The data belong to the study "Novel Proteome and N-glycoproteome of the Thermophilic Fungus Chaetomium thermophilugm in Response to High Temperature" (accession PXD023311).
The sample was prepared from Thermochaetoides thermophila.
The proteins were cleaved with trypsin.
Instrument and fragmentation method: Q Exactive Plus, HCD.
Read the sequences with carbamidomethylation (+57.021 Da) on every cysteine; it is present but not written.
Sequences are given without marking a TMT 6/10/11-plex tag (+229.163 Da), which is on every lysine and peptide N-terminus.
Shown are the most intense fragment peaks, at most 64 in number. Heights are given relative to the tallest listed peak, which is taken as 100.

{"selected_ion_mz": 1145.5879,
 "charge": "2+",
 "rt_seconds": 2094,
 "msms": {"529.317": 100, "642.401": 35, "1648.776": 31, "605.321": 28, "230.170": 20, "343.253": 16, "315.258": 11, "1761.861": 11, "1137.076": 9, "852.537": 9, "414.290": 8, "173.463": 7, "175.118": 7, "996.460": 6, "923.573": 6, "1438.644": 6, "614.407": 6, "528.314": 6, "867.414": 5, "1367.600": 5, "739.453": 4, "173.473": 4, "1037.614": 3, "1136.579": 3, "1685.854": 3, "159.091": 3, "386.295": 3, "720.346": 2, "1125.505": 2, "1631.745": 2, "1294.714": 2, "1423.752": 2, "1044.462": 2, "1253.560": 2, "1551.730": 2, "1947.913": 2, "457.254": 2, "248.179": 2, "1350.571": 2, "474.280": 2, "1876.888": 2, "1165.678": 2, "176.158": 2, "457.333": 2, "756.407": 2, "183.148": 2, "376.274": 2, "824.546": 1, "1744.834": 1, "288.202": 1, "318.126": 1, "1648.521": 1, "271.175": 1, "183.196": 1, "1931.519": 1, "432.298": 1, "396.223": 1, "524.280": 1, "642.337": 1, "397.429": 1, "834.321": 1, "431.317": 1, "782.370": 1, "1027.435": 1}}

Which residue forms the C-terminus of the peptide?
The residue is arginine (R).

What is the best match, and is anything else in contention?
IADIPLANQEEFDMWLR, 99%

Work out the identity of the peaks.
159.091 → immonium W
175.118 → y1
230.170 → tag ion
271.175 → y2-NH3
288.202 → y2
315.258 → a1
318.126 → int(MW)
343.253 → b1
386.295 → a2
396.223 → int(PLAN)
414.290 → b2
457.254 → y3-NH3
474.280 → y3
524.280 → int(PLANQ)
529.317 → b3
605.321 → y4
614.407 → a4
642.401 → b4
720.346 → y5
739.453 → b5
824.546 → a6
852.537 → b6
867.414 → y6
923.573 → b7
996.460 → y7
1037.614 → b8
1125.505 → y8
1136.579 → precursor-H2O 2+
1137.076 → precursor-NH3 2+
1165.678 → b9
1253.560 → y9
1294.714 → b10
1350.571 → y10-NH3
1367.600 → y10
1423.752 → b11
1438.644 → y11
1551.730 → y12
1631.745 → y13-NH3
1648.776 → y13
1685.854 → b13
1744.834 → y14-NH3
1761.861 → y14
1876.888 → y15
1947.913 → y16